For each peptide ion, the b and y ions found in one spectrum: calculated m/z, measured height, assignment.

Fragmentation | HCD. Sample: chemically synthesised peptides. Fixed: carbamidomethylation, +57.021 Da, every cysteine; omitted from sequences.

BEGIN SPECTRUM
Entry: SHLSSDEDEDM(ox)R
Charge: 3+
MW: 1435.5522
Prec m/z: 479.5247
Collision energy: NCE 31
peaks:
> 175.119/15 [y1]
> 219.094/2 [y3(2+)]
> 225.098/100 [b2]
> 322.154/66 [y2]
> 338.182/78 [b3]
> 341.129/5 [y5(2+)]
> 425.214/32 [b4]
> 437.181/53 [y3]
> 512.246/11 [b5]
> 566.224/44 [y4]
> 627.273/80 [b6]
> 681.251/50 [y5]
> 756.316/22 [b7]
> 810.293/5 [y6]
> 871.343/20 [b8]
END SPECTRUM

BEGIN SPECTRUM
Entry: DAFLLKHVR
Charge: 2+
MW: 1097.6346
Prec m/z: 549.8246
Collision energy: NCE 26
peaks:
> 175.119/25 [y1]
> 187.071/13 [b2]
> 274.187/13 [y2]
> 326.716/3 [y5(2+)]
> 334.140/87 [b3]
> 383.258/39 [y6(2+)]
> 411.246/72 [y3]
> 447.224/62 [b4]
> 456.793/87 [y7(2+)]
> 492.311/70 [y8(2+)]
> 539.341/87 [y4]
> 560.308/20 [b5]
> 652.425/100 [y5]
> 765.509/53 [y6]
> 912.578/16 [y7]
> 924.530/16 [b8]
END SPECTRUM

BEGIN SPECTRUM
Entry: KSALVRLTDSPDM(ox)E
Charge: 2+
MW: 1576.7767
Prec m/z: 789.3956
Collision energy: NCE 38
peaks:
> 148.060/12 [y1]
> 216.134/11 [b2]
> 287.171/5 [b3]
> 295.096/37 [y2]
> 400.255/6 [b4]
> 410.123/8 [y3]
> 492.795/7 [b9(2+)]
> 499.324/9 [b5]
> 507.176/32 [y4]
> 536.311/9 [b10(2+)]
> 584.838/5 [b11(2+)]
> 594.208/7 [y5]
> 642.351/23 [b12(2+)]
> 655.425/19 [b6]
> 768.509/7 [b7]
> 869.557/8 [b8]
> 984.584/100 [b9]
> 1071.616/35 [b10]
> 1178.536/7 [y10]
> 1283.695/35 [b12]
> 1362.657/7 [y12]
> 1449.689/7 [y13]
END SPECTRUM

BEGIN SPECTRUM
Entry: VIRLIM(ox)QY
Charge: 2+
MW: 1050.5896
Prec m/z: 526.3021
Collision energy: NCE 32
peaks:
> 182.081/36 [y1]
> 213.160/8 [b2]
> 241.676/1 [b4(2+)]
> 298.218/6 [b5(2+)]
> 310.140/13 [y2]
> 369.261/32 [b3]
> 371.736/20 [b6(2+)]
> 435.765/3 [b7(2+)]
> 457.175/11 [y3]
> 482.345/30 [b4]
> 595.429/100 [b5]
> 742.464/97 [b6]
> 839.444/22 [y6]
> 870.523/27 [b7]
> 952.528/4 [y7]
END SPECTRUM

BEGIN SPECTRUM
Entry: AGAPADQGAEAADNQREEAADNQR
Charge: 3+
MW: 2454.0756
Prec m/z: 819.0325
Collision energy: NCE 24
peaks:
> 129.066/8 [b2]
> 200.103/23 [b3]
> 297.156/8 [b4]
> 368.193/15 [b5]
> 417.220/15 [y3]
> 483.220/15 [b6]
> 611.278/15 [b7]
> 665.808/23 [y11(2+)]
> 723.322/15 [y12(2+)]
> 758.840/23 [y13(2+)]
> 794.359/31 [y14(2+)]
> 858.880/31 [y15(2+)]
> 894.399/15 [y16(2+)]
> 922.910/100 [y17(2+)]
> 986.939/38 [y18(2+)]
> 1044.452/46 [y19(2+)]
> 1079.971/31 [y20(2+)]
> 1128.497/62 [y21(2+)]
END SPECTRUM

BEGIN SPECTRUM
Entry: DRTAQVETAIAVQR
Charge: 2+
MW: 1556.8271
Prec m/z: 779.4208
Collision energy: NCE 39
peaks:
> 175.119/99 [y1]
> 272.135/23 [b2]
> 303.178/17 [y2]
> 373.183/7 [b3]
> 400.698/8 [b7(2+)]
> 402.246/12 [y3]
> 444.220/12 [b4]
> 451.222/14 [b8(2+)]
> 473.283/23 [y4]
> 486.741/6 [b9(2+)]
> 543.283/3 [b10(2+)]
> 572.279/18 [b5]
> 586.367/15 [y5]
> 657.404/21 [y6]
> 671.347/17 [b6]
> 721.907/100 [y13(2+)]
> 758.452/45 [y7]
> 800.390/22 [b7]
> 887.495/59 [y8]
> 901.437/14 [b8]
> 972.474/51 [b9]
> 986.563/48 [y9]
> 1085.559/16 [b10]
> 1114.621/22 [y10]
> 1156.596/32 [b11]
> 1185.659/26 [y11]
> 1255.664/11 [b12]
> 1286.706/24 [y12]
> 1383.723/9 [b13]
END SPECTRUM

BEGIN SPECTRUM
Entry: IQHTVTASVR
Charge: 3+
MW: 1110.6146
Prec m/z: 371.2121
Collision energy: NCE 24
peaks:
> 175.119/10 [y1]
> 181.113/2 [y3(2+)]
> 216.632/3 [y4(2+)]
> 240.632/6 [b4(2+)]
> 242.150/3 [b2]
> 274.187/7 [y2]
> 290.166/2 [b5(2+)]
> 340.690/4 [b6(2+)]
> 361.219/53 [y3]
> 379.209/11 [b3]
> 432.257/65 [y4]
> 435.743/9 [y8(2+)]
> 480.257/20 [b4]
> 499.773/6 [y9(2+)]
> 533.304/100 [y5]
> 579.325/7 [b5]
> 632.373/9 [y6]
> 680.373/3 [b6]
> 733.420/13 [y7]
END SPECTRUM

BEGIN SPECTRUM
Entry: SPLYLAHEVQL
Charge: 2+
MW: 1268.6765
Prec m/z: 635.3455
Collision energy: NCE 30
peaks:
> 132.102/21 [y1]
> 185.092/78 [b2]
> 260.160/39 [y2]
> 298.176/84 [b3]
> 456.235/74 [b8(2+)]
> 461.239/31 [b4]
> 505.769/25 [b9(2+)]
> 569.798/27 [b10(2+)]
> 574.324/14 [b5]
> 625.330/22 [y5]
> 645.361/17 [b6]
> 696.367/31 [y6]
> 782.420/19 [b7]
> 809.452/32 [y7]
> 911.462/73 [b8]
> 972.515/64 [y8]
> 1010.531/100 [b9]
> 1085.599/22 [y9]
> 1138.589/15 [b10]
END SPECTRUM

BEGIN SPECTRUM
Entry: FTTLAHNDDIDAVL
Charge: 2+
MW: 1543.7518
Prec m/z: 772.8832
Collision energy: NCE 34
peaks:
> 132.102/17 [y1]
> 231.170/47 [y2]
> 249.123/43 [b2]
> 302.207/2 [y3]
> 350.171/5 [b3]
> 463.255/4 [b4]
> 508.228/26 [b9(2+)]
> 534.292/3 [b5]
> 541.759/3 [y10(2+)]
> 564.770/3 [b10(2+)]
> 622.283/47 [b11(2+)]
> 657.802/6 [b12(2+)]
> 671.351/21 [b6]
> 785.394/15 [b7]
> 900.421/13 [b8]
> 1015.448/86 [b9]
> 1128.532/22 [b10]
> 1243.559/92 [b11]
> 1314.596/100 [b12]
> 1413.664/5 [b13]
END SPECTRUM

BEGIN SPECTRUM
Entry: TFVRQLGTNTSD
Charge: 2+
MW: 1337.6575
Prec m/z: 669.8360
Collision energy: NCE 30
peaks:
> 134.045/10 [y1]
> 221.077/69 [y2]
> 249.123/56 [b2]
> 322.124/22 [y3]
> 348.192/5 [b3]
> 504.293/20 [b4]
> 509.277/20 [b9(2+)]
> 559.801/49 [b10(2+)]
> 632.352/24 [b5]
> 707.321/6 [y7]
> 745.436/100 [b6]
> 802.457/51 [b7]
> 903.505/64 [b8]
> 991.480/24 [y9]
> 1017.548/69 [b9]
> 1090.549/34 [y10]
> 1118.595/36 [b10]
END SPECTRUM

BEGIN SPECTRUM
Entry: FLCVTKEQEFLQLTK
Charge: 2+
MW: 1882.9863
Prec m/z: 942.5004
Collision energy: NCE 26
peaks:
> 147.113/12 [y1]
> 248.160/40 [y2]
> 261.160/16 [b2]
> 361.245/38 [y3]
> 421.190/59 [b3]
> 489.303/26 [y4]
> 520.259/15 [b4]
> 602.387/13 [y5]
> 621.307/18 [b5]
> 632.351/1 [y10(2+)]
> 641.810/12 [b10(2+)]
> 682.875/10 [y11(2+)]
> 698.352/7 [b11(2+)]
> 732.409/10 [y12(2+)]
> 749.456/22 [y6]
> 762.382/18 [b12(2+)]
> 812.424/100 [y13(2+)]
> 818.924/12 [b13(2+)]
> 868.966/16 [y14(2+)]
> 869.448/29 [b14(2+)]
> 1006.557/29 [y8]
> 1263.694/26 [y10]
> 1282.614/9 [b10]
> 1364.742/49 [y11]
> 1395.698/12 [b11]
> 1463.810/16 [y12]
> 1523.756/9 [b12]
> 1636.840/9 [b13]
END SPECTRUM